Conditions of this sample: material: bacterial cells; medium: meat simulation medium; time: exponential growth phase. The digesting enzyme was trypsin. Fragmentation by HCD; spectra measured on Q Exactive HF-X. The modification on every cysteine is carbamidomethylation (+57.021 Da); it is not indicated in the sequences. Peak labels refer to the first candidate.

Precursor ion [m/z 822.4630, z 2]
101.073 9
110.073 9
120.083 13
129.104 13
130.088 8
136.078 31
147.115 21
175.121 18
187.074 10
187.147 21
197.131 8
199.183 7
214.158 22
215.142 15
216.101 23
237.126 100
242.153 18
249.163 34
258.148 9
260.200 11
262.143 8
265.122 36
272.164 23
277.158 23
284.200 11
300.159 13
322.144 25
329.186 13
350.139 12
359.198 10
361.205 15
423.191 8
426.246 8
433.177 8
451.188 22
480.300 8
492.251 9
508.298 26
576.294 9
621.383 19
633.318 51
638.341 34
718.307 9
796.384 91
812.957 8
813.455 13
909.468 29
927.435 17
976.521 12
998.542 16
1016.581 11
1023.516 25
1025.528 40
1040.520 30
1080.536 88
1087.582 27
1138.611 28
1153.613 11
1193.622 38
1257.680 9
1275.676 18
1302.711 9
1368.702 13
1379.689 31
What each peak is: y1 at 147.115, y2 at 262.143, y3 at 359.198, y11 at 1087.582, y13 at 1257.680, b2 at 215.142, y1-H2O at 129.104, y1-NH3 at 130.088, b2-H2O at 197.131, b5-H2O at 426.246, a2 at 187.147, precursor-H2O++ at 813.455
Assignment: TITAGIGLDAGITTPDK
Confidence: good, 90%
Bond coverage: 6 of 16
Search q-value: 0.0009
Order not fixed by the main ion series: T1-I2, T3-A4, G5-I6, G7-T14
Likely also present: TYGELGNIYGSQWR (2+), giving y1 at 175.121, b2 at 265.122, b3 at 322.144, y2 at 361.205, b4 at 451.188, y4 at 576.294, y5 at 633.318, y6 at 796.384, y7 at 909.468, y8 at 1023.516, y9 at 1080.536, y10 at 1193.622, y12 at 1379.689